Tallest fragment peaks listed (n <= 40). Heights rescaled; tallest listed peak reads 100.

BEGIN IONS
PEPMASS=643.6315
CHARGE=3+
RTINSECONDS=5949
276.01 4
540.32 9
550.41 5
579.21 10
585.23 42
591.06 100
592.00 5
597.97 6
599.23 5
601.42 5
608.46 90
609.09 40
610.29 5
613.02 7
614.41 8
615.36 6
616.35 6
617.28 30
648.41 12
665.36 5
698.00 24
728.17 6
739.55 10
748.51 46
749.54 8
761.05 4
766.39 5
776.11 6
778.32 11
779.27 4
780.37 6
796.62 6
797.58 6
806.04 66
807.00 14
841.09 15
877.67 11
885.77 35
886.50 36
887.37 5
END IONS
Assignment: SAC[Carbamidomethyl]DTVDTWLDDTAK[Label:13C(6)15N(2)]GR[Label:13C(6)15N(4)]
Est. probability: 0.99
Modifications: carbamidomethylation on C3, a heavy SILAC label on K15 and a heavy SILAC label on R17
Precursor error: +1.3 ppm
Intensity explained: 45%
Cleavages seen: 9 of 16
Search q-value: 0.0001
Protein's organism: Homo sapiens
Observed mass: 1927.873 Da
Stretches of unproven order: S1-A2, V6-D7, W9-L10, T13-R17
What each peak is:
mz,ion
550.41,y5
665.36,y6 +D
780.37,y7 +D
540.32,y9++ +WL
591.06,y10++ +T
698.00,y12++ +VD
748.51,y13++ +T
806.04,y14++ +D
885.77,y15++ +C[Carbamidomethyl]
739.55,y13-H2O++
616.35,b6-H2O
648.41,y11++ or y6-NH3

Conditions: Sample origin: Homo sapiens. Experimental condition: strain: RPE-1; material: cell lysate; extract: GFP nanotrap immunoprecipitation; silac channels: GFP (light), GFP-SNX3 (medium), GFP-SNX12 (heavy). Digestion protease: trypsin. Precursors were fragmented using CID; instrument: LTQ Orbitrap Velos. Fragment tolerance: 0.5 m/z.